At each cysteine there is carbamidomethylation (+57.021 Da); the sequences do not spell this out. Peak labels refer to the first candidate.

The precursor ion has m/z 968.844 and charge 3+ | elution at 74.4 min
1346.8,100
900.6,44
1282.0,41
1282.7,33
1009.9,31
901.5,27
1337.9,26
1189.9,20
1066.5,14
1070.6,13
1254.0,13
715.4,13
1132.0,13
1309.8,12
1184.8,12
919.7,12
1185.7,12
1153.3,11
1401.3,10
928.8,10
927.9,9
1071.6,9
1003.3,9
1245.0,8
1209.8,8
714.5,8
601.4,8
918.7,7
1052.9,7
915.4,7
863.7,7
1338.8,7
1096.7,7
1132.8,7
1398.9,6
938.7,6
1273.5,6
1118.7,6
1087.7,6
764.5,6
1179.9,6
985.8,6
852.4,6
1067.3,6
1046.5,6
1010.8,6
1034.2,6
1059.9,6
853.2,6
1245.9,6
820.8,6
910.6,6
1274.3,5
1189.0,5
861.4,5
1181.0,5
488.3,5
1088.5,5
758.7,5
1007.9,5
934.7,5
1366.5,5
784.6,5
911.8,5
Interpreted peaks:
488.3 y4
601.4 y5 +L
714.5 y6 +I
900.6 y7 +W
1070.6 y9 +GI
1184.8 y10 +N
1398.9 y12 +LT
820.8 y14(2+) +LK
927.9 y16(2+) +QS
1009.9 y17(2+) +Y
1066.5 y18(2+) +L
1132.0 y19(2+) +M
1282.0 y22(2+) +GQD
1003.3 b18(2+)
1245.0 b22(2+)
901.5 y7 13C
1071.6 y9 13C
Best hit: NVEGQDMLYQSLKLTNGIWILAELR (very strong, 99%)
Monoisotopic mass: 2903.5215 Da | Intensity explained: 36% | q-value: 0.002 | Neutral mass: 2903.510 Da | Residues the ladder does not order: N1-E3, G4-D6, Q10-S11, L12-K13, L14-T15, G17-I18, E23-R25

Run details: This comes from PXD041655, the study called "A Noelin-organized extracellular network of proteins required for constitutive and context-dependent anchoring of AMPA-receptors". The study covers Mus musculus and Rattus norvegicus. The sample: method: Orbitrap Elite, nanoLC-MS/MS, CID top-10, positive; genotype: wild type; treatment: affinity purification with anti-GluA1-4 antibody mix. Proteins were digested with trypsin. The peptide ions were fragmented by CID. The fragment scans are low resolution (about ±0.5 m/z).